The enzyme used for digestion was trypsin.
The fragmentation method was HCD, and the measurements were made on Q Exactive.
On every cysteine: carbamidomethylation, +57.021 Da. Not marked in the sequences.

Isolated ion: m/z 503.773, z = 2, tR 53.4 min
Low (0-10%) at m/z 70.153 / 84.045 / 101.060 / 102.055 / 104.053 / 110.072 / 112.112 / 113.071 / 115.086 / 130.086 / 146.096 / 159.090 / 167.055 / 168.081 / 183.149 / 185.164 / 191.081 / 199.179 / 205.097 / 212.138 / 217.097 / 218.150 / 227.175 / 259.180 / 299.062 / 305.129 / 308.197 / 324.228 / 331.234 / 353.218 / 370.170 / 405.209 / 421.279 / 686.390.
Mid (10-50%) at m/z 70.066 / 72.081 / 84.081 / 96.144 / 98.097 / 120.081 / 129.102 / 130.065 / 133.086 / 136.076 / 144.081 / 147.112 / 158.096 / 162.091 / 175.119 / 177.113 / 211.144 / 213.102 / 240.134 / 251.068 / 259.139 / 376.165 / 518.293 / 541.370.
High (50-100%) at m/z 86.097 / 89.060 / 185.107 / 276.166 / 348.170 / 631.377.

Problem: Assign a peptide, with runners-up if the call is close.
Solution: MPFLLETR
Posterior probability: 0.98

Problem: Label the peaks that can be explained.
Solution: 70.066 (immonium P), 84.045 (immonium E-H2O), 86.097 (immonium L/I), 102.055 (immonium E), 104.053 (immonium M), 120.081 (immonium F), 175.119 (y1), 199.179 (int. LL-CO), 227.175 (int. LL), 259.139 (y2-NH3), 276.166 (y2), 348.170 (a3), 376.165 (b3), 405.209 (y3), 518.293 (y4), 631.377 (y5)

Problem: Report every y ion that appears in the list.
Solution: y1, y2, y3, y4 and y5.

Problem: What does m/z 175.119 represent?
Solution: Ion y1 is the peak at m/z 175.119: the last residue (R), charge 1+.